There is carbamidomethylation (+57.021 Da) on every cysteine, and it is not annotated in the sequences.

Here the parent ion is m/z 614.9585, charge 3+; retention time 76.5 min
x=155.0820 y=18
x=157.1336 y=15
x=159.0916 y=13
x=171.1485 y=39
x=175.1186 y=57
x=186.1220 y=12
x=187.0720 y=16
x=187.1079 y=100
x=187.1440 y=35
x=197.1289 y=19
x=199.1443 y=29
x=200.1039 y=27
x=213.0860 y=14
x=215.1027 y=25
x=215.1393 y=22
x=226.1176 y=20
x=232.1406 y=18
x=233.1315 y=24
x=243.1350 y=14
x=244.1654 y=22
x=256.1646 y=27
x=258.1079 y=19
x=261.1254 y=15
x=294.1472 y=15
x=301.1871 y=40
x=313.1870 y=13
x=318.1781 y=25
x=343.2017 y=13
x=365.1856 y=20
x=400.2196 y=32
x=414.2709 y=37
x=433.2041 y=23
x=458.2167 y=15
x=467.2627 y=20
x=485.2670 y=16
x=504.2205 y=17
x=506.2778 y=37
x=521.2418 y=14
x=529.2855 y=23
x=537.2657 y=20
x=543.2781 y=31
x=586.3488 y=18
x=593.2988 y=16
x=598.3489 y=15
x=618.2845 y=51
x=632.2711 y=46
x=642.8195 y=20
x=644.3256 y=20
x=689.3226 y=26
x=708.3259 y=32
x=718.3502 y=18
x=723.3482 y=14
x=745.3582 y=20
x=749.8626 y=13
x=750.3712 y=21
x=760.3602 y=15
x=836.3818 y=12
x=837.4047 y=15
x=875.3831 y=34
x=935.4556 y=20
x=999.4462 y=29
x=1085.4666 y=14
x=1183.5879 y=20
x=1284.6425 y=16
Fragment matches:
294.15  y2 +M(ox)K
365.19  y3 +A
593.30  y5 +VE
708.33  y6 +D
836.38  y7 +Q
999.45  y8 +Y
261.13  b2 +M(ox)I
504.22  b5 +GAD
632.27  b6 +Q
745.36  b7 +L
301.19  y3-CH4SO
644.33  y6-CH4SO
197.13  b2-CH4SO
233.13  a2
Putative peptide: M(ox)IGADQLVYQDVEAM(ox)K (99%)
Chemical formula: C78H127N19O28S2 | Precursor error: -0.1 ppm | Matched intensity: 22% | Backbone bonds with an ion: 10 of 15 | From protein: Amidophosphoribosyltransferase (purF, Q1LKI9) | Protein positions: 429-444 | Precursor neutral mass: 1841.854 Da

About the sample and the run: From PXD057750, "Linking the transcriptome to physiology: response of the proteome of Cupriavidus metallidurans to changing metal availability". The sample was sourced from Cupriavidus metallidurans CH34. Recorded for this sample: medium: Tris-buffered mineral salt medium with sodium gluconate. Protease: trypsin. Fragmentation: HCD; instrument: Orbitrap Exploris 480.